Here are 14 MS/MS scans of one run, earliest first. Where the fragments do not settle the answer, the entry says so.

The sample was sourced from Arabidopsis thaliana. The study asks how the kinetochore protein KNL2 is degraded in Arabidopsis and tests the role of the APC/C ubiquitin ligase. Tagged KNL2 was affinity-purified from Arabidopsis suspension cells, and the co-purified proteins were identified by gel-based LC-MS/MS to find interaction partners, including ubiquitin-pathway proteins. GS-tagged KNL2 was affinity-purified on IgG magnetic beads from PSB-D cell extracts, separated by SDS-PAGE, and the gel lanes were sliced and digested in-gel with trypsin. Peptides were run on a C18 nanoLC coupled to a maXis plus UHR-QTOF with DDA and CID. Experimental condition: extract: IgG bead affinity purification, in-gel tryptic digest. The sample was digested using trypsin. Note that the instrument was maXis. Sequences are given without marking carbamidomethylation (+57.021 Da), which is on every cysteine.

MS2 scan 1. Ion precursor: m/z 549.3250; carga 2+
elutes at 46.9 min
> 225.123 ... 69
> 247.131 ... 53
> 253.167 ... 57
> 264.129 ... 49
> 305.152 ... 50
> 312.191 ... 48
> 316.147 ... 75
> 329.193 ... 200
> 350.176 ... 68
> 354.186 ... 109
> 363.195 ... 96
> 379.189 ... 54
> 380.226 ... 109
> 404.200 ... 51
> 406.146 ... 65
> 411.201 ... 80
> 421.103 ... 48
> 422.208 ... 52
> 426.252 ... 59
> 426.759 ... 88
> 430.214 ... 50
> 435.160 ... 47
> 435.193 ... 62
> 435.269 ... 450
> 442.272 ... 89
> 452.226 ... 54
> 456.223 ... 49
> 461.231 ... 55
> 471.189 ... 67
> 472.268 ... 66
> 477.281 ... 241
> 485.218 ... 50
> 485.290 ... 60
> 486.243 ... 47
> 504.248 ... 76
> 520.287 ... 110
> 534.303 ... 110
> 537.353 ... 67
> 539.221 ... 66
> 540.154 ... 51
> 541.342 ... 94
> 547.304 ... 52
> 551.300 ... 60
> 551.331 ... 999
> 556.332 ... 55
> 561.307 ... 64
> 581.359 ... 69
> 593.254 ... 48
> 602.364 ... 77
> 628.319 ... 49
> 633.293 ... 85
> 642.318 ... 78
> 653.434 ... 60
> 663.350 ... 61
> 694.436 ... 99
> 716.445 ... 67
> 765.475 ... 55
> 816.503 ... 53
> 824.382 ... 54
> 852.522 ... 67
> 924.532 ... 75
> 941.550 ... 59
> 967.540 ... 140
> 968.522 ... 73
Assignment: LDSALLRPGR
Est. probability: 0.65
Lower-ranked matches: IDSALLRPGR (0.20)
Observed mass: 1096.635 Da
Matched peaks for the leading candidate: 316.147 is b(3)+; 329.193 is y(3)+; 426.759 is y(8)-NH3++; 435.269 is y(8)++; 485.290 is y(4)+; 581.359 is y(5)-NH3+; 694.436 is y(6)-NH3+; 765.475 is y(7)-NH3+; 852.522 is y(8)-NH3+; 967.540 is y(9)-NH3+

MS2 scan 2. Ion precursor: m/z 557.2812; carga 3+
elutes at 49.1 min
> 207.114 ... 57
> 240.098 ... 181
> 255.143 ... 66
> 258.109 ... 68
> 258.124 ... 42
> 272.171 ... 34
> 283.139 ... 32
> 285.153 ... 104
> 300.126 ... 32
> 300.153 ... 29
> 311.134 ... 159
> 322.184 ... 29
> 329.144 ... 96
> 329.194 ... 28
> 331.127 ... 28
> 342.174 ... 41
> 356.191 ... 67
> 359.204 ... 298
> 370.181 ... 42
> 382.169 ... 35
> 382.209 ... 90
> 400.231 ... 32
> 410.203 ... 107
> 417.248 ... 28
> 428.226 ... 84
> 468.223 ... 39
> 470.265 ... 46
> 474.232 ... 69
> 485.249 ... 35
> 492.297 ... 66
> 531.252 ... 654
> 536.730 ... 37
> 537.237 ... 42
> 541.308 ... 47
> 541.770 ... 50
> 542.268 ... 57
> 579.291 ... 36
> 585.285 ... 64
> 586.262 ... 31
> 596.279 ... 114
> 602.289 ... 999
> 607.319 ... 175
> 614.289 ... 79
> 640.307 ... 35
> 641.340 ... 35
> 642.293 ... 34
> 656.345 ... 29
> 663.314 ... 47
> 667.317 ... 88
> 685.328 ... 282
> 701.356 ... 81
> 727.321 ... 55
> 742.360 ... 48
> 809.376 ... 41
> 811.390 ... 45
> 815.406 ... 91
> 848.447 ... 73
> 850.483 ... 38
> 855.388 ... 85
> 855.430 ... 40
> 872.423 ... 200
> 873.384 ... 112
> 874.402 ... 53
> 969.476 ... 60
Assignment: EQAVWALGNVAGDSPR
Est. probability: 0.99
Calculated monoisotopic mass: 1668.8220 Da
Cleavages seen: 12 of 15
Observed mass: 1668.822 Da
Order taken from the database: E1-Q2, V4-W5, P15-R16
Matched peaks: 240.098 is b(2)-H2O+; 255.143 is y(2)-NH3+; 258.109 is b(2)+; 258.124 is internal-WA; 272.171 is y(2)+; 285.153 is internal-LGN; 311.134 is b(3)-H2O+; 329.144 is b(3)+; 331.127 is internal-AGDS; 342.174 is y(3)-NH3+; 356.191 is internal-ALGN; 359.204 is y(3)+; 410.203 is b(4)-H2O+; 428.226 is internal-AVWA; 474.232 is y(4)+; 485.249 is internal-QAVW; 531.252 is y(5)+; 596.279 is b(5)-H2O+; 602.289 is y(6)+; 614.289 is b(5)+; 667.317 is b(6)-H2O+; 685.328 is b(6)+; 701.356 is y(7)+; 815.406 is y(8)+; 855.388 is y(9)-NH3+; 855.430 is b(8)+; 872.423 is y(9)+; 969.476 is b(9)+

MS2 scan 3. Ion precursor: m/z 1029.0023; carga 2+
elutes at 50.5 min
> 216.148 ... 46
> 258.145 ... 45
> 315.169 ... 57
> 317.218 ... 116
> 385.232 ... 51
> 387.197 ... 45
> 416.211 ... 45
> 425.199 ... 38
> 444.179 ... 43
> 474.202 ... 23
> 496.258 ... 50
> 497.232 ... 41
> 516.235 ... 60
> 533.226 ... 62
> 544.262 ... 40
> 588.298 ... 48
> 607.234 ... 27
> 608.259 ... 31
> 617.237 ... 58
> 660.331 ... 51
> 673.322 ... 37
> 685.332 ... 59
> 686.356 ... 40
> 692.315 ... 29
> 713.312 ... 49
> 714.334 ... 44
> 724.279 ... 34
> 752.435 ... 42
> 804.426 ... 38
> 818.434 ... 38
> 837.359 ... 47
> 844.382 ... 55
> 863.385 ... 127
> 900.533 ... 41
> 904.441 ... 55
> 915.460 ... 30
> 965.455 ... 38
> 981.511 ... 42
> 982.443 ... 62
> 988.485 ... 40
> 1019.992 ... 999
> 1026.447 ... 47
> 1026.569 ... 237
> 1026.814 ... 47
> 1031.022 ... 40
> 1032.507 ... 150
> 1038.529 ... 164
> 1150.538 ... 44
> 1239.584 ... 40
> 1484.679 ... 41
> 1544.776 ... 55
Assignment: QKEQFSDGVGYSWIDGLK
Est. probability: 0.90
Calculated monoisotopic mass: 2055.9902 Da
Cleavages seen: 5 of 17
Observed mass: 2055.990 Da
Order taken from the database: Q1-D7, G8-V9, S12-D15, G16-K18
Matched peaks: 258.145 is internal-KE; 317.218 is y(3)+; 496.258 is b(4)-H2O+; 497.232 is b(4)-NH3+; 818.434 is y(7)+; 863.385 is b(7)+; 981.511 is y(8)+; 1019.992 is prec-H2O++; 1038.529 is y(9)+; 1239.584 is b(11)+

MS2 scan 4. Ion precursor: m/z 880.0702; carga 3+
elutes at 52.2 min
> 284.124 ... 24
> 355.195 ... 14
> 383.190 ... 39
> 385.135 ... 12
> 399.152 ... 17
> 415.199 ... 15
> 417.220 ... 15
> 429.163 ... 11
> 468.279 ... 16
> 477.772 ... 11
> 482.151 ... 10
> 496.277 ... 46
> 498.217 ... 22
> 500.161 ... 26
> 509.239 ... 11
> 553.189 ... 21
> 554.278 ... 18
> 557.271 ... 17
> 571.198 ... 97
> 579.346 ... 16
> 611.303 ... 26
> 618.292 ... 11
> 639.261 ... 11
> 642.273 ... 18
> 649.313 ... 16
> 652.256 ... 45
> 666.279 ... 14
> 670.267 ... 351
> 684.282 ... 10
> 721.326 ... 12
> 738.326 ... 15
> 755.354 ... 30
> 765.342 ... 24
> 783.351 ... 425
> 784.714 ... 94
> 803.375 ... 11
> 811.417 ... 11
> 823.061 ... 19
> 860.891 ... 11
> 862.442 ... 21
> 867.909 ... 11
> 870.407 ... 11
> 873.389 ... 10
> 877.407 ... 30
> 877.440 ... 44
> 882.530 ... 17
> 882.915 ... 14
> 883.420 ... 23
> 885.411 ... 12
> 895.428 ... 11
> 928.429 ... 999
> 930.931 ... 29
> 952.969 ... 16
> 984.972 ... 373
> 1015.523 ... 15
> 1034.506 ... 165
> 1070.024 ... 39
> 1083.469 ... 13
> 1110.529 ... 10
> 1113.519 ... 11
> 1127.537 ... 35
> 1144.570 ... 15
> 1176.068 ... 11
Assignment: GDDPDAVIPGLM(ox)AAGEAACASVHGANR
Est. probability: 0.90
Calculated monoisotopic mass: 2637.1911 Da
Cleavages seen: 11 of 26
Observed mass: 2637.189 Da
Order taken from the database: G1-D3, P9-M12, A13-E16, A17-C19, A20-V22, G24-R27
Matched peaks: 284.124 is internal-PDA; 383.190 is internal-PDAV; 385.135 is b(4)+; 399.152 is internal-DPDA; 415.199 is internal-PGLM(ox); 417.220 is y(4)+; 482.151 is b(5)-H2O+; 496.277 is internal-PDAVI; 500.161 is b(5)+; 553.189 is b(6)-H2O+; 554.278 is y(5)+; 557.271 is internal-PGLM(ox)AA; 571.198 is b(6)+; 642.273 is a(7)+; 652.256 is b(7)-H2O+; 670.267 is b(7)+; 721.326 is y(15)++; 755.354 is a(8)+; 765.342 is b(8)-H2O+; 783.351 is b(8)+; 811.417 is y(8)+; 928.429 is y(19)++; 952.969 is y(20)-CH4SO++; 984.972 is y(20)++; 1034.506 is y(21)++; 1070.024 is y(22)++; 1113.519 is y(11)+; 1127.537 is y(23)++; 1176.068 is y(24)++

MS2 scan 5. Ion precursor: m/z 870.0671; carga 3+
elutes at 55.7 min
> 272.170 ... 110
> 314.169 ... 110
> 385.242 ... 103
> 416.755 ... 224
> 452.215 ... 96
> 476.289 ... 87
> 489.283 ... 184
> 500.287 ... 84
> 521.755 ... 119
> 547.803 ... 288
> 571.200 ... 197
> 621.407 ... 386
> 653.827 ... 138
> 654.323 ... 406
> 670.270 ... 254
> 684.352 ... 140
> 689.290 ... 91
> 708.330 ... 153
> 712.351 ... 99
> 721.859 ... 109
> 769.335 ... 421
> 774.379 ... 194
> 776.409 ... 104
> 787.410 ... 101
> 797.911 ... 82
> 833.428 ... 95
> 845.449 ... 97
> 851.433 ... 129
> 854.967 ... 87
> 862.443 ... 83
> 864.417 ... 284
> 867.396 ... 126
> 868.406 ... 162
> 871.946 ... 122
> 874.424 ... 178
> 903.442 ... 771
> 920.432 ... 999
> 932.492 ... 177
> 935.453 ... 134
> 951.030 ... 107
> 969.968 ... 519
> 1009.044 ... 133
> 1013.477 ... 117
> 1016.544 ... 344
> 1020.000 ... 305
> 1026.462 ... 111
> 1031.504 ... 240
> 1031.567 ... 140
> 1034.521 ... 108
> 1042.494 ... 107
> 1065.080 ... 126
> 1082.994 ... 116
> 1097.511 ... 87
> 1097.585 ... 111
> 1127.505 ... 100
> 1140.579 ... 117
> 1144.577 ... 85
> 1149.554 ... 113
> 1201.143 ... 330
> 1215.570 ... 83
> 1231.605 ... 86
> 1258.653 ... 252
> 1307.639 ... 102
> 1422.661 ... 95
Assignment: GDDPDAVVPGLMAAGEAACASVHGANR
Est. probability: 0.60
Observed mass: 2607.179 Da
Matched peaks: 571.200 is b(6)+; 670.270 is b(7)+; 769.335 is b(8)+; 774.379 is y(24)+++; 920.432 is y(19)++; 969.968 is y(20)++; 1042.494 is y(10)+

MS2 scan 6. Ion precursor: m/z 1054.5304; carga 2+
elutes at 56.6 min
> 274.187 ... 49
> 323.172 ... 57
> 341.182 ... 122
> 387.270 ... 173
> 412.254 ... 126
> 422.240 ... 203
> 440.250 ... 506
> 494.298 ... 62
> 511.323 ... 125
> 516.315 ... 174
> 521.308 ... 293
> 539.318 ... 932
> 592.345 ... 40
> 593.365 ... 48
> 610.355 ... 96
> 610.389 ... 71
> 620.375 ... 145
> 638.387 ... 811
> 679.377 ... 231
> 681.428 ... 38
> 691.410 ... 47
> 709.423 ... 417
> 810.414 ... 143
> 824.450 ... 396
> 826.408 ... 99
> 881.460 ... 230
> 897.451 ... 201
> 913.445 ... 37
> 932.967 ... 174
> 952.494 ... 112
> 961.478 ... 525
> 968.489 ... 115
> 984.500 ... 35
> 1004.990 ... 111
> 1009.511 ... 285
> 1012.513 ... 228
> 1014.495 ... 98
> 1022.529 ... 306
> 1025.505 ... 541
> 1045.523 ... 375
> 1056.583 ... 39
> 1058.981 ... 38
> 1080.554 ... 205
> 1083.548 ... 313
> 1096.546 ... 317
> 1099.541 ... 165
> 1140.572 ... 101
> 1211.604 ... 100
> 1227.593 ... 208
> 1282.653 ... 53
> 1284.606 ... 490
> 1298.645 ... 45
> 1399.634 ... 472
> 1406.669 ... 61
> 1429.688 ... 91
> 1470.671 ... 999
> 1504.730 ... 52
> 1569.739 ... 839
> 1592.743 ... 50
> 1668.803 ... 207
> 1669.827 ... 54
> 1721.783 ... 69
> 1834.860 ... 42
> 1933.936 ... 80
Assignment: VSGPVVVADGMAGAAM(ox)YELVR
Est. probability: 0.99
Calculated monoisotopic mass: 2107.0442 Da
Cleavages seen: 20 of 20
Observed mass: 2107.046 Da
Order taken from the database: none
Matched peaks: 274.187 is y(2)+; 323.172 is b(4)-H2O+; 341.182 is b(4)+; 387.270 is y(3)+; 412.254 is a(5)+; 422.240 is b(5)-H2O+; 440.250 is b(5)+; 511.323 is a(6)+; 516.315 is y(4)+; 521.308 is b(6)-H2O+; 539.318 is b(6)+; 610.389 is a(7)+; 620.375 is b(7)-H2O+; 638.387 is b(7)+; 679.377 is y(5)+; 681.428 is a(8)+; 691.410 is b(8)-H2O+; 709.423 is b(8)+; 824.450 is b(9)+; 826.408 is y(6)+; 897.451 is y(7)+; 932.967 is y(18)++; 961.478 is y(19)++; 968.489 is y(8)+; 1004.990 is y(20)++; 1012.513 is b(11)+; 1022.529 is prec-CH4SO++; 1025.505 is y(9)+; 1045.523 is prec-H2O++; 1083.548 is b(12)+; 1096.546 is y(10)+; 1140.572 is b(13)+; 1211.604 is b(14)+; 1227.593 is y(11)+; 1282.653 is b(15)+; 1284.606 is y(12)+; 1399.634 is y(13)+; 1406.669 is y(14)-CH4SO+; 1429.688 is b(16)+; 1470.671 is y(14)+; 1569.739 is y(15)+; 1592.743 is b(17)+; 1668.803 is y(16)+; 1721.783 is b(18)+; 1834.860 is b(19)+; 1933.936 is b(20)+

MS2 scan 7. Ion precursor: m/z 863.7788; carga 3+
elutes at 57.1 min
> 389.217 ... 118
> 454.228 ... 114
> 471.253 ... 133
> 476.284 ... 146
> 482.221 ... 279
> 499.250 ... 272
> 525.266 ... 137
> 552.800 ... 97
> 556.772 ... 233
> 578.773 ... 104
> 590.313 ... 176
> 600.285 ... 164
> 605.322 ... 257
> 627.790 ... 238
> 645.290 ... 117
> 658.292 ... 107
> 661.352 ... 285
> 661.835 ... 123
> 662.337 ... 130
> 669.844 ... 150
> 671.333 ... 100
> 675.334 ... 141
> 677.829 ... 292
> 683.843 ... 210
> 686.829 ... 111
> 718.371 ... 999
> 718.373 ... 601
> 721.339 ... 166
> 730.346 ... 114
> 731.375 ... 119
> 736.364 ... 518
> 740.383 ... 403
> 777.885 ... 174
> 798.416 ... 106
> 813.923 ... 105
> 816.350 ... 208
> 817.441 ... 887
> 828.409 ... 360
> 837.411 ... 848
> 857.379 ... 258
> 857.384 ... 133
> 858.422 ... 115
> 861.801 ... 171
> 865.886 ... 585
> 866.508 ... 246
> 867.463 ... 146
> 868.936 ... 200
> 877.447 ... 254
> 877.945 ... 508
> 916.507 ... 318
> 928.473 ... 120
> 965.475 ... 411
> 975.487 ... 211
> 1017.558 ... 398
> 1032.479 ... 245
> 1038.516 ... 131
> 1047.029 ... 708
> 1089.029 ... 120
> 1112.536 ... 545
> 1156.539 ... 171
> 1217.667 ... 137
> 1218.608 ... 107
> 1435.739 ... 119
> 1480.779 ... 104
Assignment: VVAESDGGEQLSTVSITVVGASGDLAK
Est. probability: 0.90
Calculated monoisotopic mass: 2588.3181 Da
Cleavages seen: 7 of 26
Observed mass: 2588.315 Da
Order taken from the database: V1-V14, S15-I16, S22-K27
Matched peaks: 590.313 is y(6)+; 661.352 is y(7)+; 718.373 is y(8)+; 817.441 is y(9)+; 916.507 is y(10)+; 1017.558 is y(11)+; 1217.667 is y(13)+
Another precursor seems to contribute: GVENVYTQHQPLLFQTMESITR [z=3] - 476.284 is y(4)+; 499.250 is b(5)+; 605.322 is y(5)+; 736.364 is y(6)+; 837.411 is y(7)+; 965.475 is y(8)+; 1112.536 is y(9)+; 1156.539 is b(10)+

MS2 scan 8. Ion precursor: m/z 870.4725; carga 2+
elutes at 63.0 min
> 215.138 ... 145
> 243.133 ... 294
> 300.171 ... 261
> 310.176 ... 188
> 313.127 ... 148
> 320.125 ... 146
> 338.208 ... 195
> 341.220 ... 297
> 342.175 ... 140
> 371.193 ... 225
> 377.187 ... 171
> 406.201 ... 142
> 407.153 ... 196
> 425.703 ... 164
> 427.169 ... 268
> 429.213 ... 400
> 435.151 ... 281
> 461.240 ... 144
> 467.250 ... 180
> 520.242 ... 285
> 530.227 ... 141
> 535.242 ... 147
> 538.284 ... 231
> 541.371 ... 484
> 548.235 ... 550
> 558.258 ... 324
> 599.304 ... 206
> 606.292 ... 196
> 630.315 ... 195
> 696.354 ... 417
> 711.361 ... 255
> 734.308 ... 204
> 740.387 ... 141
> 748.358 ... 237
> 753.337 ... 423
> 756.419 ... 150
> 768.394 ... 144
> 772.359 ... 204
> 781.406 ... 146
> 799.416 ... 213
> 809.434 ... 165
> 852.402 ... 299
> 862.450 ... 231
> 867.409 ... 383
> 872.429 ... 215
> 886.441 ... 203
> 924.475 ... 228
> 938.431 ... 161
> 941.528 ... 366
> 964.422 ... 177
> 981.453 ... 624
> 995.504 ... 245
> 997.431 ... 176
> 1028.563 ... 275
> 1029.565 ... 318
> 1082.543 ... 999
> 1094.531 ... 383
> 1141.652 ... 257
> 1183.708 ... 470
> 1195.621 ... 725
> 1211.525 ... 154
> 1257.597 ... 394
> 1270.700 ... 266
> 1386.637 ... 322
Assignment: EVLQELSGDLDPIIAK
Est. probability: 0.90
Calculated monoisotopic mass: 1738.9353 Da
Cleavages seen: 6 of 15
Observed mass: 1738.930 Da
Order taken from the database: E1-V2, L3-Q4, G8-D11, P12-K16
Matched peaks: 541.371 is y(5)+; 599.304 is b(5)+; 756.419 is y(14)++; 781.406 is b(7)-H2O+; 799.416 is b(7)+; 941.528 is y(9)+; 1028.563 is y(10)+; 1029.565 is y(10)+ isotope; 1141.652 is y(11)+; 1270.700 is y(12)+

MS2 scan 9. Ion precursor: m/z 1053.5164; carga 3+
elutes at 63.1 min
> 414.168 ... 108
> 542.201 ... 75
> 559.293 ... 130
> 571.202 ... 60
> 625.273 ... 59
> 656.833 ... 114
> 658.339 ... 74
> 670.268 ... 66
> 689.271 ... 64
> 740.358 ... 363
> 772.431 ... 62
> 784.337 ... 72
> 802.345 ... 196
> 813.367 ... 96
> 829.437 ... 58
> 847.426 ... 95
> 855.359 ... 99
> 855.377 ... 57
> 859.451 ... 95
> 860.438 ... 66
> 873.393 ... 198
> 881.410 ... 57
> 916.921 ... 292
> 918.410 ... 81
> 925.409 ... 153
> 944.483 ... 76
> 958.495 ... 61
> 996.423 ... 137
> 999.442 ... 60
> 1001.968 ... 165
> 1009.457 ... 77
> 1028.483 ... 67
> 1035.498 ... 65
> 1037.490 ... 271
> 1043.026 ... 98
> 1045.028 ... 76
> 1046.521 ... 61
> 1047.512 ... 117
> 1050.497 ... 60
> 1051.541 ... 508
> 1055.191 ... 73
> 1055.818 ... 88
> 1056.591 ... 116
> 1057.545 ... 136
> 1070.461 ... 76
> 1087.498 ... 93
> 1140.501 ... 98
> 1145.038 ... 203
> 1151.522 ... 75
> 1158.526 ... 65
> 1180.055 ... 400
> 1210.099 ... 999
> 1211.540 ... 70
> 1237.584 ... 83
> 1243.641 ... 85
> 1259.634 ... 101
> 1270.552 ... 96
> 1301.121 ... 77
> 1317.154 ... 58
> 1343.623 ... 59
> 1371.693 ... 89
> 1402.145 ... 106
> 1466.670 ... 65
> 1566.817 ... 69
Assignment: YYSLNVPLDDGIDDESYHLLFKPIM(ox)GK
Est. probability: 0.60
Observed mass: 3157.527 Da
Matched peaks: 414.168 is b(3)+; 740.358 is b(6)+; 847.426 is y(14)++; 1047.512 is y(18)++; 1210.099 is y(21)++; 1237.584 is b(11)+; 1259.634 is y(22)++

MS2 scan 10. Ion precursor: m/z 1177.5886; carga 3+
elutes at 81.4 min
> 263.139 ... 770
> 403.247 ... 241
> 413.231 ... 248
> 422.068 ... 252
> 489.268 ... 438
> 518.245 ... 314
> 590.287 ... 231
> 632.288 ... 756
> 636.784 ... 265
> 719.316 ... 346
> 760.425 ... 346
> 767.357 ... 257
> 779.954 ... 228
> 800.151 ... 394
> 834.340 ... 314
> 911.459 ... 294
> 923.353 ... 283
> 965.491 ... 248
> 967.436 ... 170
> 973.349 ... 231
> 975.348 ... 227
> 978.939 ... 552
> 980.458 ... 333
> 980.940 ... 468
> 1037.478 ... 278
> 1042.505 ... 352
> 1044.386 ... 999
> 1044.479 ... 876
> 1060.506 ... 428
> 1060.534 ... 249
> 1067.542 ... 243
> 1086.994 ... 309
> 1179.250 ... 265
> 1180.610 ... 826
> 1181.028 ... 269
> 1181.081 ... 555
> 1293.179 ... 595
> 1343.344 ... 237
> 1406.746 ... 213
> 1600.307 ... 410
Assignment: SMIWNSDLIETLELENLLINASITM(ox)HSAEAR
Est. probability: 0.60
Observed mass: 3529.744 Da
Matched peaks: 518.245 is b(4)+; 632.288 is b(5)+; 719.316 is b(6)+; 834.340 is b(7)+; 1042.505 is b(9)-H2O+; 1060.506 is b(9)+; 1406.746 is y(25)++; 1600.307 is y(28)++

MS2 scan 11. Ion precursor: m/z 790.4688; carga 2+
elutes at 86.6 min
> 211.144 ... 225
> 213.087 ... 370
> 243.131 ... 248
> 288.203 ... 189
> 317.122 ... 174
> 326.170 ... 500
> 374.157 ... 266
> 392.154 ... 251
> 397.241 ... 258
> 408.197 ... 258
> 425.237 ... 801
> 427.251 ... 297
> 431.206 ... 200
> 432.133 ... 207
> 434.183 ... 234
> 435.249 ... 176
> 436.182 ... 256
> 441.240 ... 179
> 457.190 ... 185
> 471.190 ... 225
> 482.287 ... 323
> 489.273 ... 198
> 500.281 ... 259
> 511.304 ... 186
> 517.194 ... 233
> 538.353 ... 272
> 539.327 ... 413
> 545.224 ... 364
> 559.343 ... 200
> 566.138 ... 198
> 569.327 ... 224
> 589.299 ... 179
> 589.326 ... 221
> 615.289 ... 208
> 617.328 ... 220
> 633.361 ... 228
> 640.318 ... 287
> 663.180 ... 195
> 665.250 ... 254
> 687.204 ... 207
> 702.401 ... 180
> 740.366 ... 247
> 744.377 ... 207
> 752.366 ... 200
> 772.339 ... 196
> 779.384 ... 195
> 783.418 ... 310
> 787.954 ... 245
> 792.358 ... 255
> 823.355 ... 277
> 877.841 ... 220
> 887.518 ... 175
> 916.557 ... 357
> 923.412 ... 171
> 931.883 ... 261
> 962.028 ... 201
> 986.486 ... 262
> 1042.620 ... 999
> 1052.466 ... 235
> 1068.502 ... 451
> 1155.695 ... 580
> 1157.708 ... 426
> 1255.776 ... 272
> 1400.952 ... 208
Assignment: DPIVLGVDVIEGILK
Est. probability: 0.90
Calculated monoisotopic mass: 1578.9233 Da
Cleavages seen: 5 of 14
Observed mass: 1578.923 Da
Order taken from the database: D1-P2, G6-I10, E11-K15
Matched peaks: 213.087 is b(2)+; 326.170 is b(3)+; 397.241 is a(4)+; 425.237 is b(4)+; 427.251 is internal-VDVI; 435.249 is y(8)-NH3++; 559.343 is y(5)+; 1042.620 is y(10)+; 1155.695 is y(11)+

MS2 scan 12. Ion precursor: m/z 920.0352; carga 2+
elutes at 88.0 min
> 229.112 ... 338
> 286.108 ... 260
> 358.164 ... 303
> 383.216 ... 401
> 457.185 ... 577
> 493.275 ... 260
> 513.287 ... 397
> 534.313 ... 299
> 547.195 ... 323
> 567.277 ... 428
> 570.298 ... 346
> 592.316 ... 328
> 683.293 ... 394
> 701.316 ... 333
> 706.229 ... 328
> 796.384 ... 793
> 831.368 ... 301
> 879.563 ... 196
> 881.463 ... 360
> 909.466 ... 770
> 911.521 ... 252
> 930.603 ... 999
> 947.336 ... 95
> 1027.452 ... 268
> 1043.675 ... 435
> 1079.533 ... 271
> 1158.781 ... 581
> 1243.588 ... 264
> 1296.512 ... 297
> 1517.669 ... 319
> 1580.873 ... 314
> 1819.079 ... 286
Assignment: DSTIEHLLPIFLSLLK
Est. probability: 0.60
Observed mass: 1838.056 Da
Matched peaks: 286.108 is b(3)-H2O+; 493.275 is internal-IEHL; 683.293 is b(6)+; 796.384 is b(7)+; 909.466 is b(8)+; 911.521 is prec-NH3++; 930.603 is y(8)+; 1043.675 is y(9)+

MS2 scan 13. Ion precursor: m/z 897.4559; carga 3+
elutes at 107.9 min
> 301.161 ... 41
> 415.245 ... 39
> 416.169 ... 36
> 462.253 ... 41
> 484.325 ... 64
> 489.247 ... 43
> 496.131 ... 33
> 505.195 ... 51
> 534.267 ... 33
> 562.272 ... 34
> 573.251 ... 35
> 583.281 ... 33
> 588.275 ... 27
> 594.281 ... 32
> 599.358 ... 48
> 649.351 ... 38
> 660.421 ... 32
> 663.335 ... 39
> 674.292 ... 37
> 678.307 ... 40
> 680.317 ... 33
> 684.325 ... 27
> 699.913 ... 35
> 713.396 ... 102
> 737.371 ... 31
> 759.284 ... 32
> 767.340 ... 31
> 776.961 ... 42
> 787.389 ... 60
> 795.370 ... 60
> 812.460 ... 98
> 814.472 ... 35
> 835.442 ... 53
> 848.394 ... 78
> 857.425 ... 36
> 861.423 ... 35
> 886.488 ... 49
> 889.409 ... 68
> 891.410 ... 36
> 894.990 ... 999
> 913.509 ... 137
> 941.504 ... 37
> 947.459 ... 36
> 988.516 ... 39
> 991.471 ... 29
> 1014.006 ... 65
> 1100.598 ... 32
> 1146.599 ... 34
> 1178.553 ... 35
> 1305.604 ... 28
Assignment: LEGDSATIQVYEETAGLTVNDPVLR
Est. probability: 0.90
Calculated monoisotopic mass: 2689.3447 Da
Cleavages seen: 8 of 24
Observed mass: 2689.346 Da
Order taken from the database: L1-A6, Q9-L17, P22-R25
Matched peaks: 484.325 is y(4)+; 573.251 is b(6)+; 599.358 is y(5)+; 674.292 is b(7)+; 713.396 is y(6)+; 787.389 is b(8)+; 812.460 is y(7)+; 913.509 is y(8)+

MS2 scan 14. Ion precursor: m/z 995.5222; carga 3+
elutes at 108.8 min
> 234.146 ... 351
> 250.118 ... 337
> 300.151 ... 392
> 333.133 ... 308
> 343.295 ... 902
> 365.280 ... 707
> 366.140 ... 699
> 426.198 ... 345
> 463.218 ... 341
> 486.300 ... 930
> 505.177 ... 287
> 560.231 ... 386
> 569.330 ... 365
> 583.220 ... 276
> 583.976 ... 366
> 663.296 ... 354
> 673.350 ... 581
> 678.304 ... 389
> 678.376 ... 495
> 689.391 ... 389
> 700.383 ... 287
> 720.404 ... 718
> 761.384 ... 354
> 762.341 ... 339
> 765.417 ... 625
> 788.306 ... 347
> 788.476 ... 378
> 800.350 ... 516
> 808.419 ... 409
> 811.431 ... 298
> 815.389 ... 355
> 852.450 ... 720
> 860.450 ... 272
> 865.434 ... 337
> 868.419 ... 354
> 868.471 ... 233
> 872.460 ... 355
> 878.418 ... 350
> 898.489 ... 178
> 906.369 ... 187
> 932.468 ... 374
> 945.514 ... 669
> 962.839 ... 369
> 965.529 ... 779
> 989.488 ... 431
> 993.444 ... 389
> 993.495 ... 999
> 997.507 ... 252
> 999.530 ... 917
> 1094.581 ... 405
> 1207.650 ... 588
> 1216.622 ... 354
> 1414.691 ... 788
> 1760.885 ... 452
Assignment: EGVIAVFDLGGGTFDVSILEISSGVFEVK
Est. probability: 0.90
Calculated monoisotopic mass: 2983.5430 Da
Cleavages seen: 9 of 28
Observed mass: 2983.545 Da
Order taken from the database: E1-V6, F7-T13, D15-I18, G24-K29
Matched peaks: 569.330 is b(6)+; 678.376 is y(6)+; 765.417 is y(7)+; 811.431 is y(15)++; 852.450 is y(8)+; 965.529 is y(9)+; 1094.581 is y(10)+; 1207.650 is y(11)+; 1216.622 is b(13)+